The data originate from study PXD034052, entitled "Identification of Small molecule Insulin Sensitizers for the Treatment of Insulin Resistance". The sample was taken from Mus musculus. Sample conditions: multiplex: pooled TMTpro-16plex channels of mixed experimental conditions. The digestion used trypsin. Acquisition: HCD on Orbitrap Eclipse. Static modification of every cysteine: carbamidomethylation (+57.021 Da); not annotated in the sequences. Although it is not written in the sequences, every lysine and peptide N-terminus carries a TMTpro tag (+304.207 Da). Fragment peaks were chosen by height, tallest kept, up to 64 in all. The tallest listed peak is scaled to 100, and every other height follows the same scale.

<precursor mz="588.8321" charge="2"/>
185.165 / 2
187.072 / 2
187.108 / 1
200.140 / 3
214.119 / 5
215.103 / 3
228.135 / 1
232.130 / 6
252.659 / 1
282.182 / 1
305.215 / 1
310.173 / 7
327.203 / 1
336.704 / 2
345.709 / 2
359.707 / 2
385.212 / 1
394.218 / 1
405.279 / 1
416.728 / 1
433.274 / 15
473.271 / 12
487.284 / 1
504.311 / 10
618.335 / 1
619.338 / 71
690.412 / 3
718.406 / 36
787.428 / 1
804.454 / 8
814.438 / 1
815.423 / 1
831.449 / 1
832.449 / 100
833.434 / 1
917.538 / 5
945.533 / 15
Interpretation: QADVNLVN, very strong
Precursor error: +2.2 ppm; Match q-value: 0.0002; Observed mass: 1175.650 Da; Peptide ends: one end was not made by the enzyme; Order not fixed by the main ion series: V7-N8
Annotated peaks: 187.072 is internal AD, 200.140 is internal NL-CO, 214.119 is y2-H2O+, 215.103 is y2-NH3+, 228.135 is internal NL, 232.130 is y2+, 305.215 is tag ion, 327.203 is y3-H2O+, 405.279 is a1+, 433.274 is b1+, 487.284 is b2-NH3+, 504.311 is b2+, 619.338 is b3+, 690.412 is a4+, 718.406 is b4+, 804.454 is a5+, 814.438 is b5-H2O+, 815.423 is b5-NH3+, 832.449 is b5+, 917.538 is a6+, 945.533 is b6+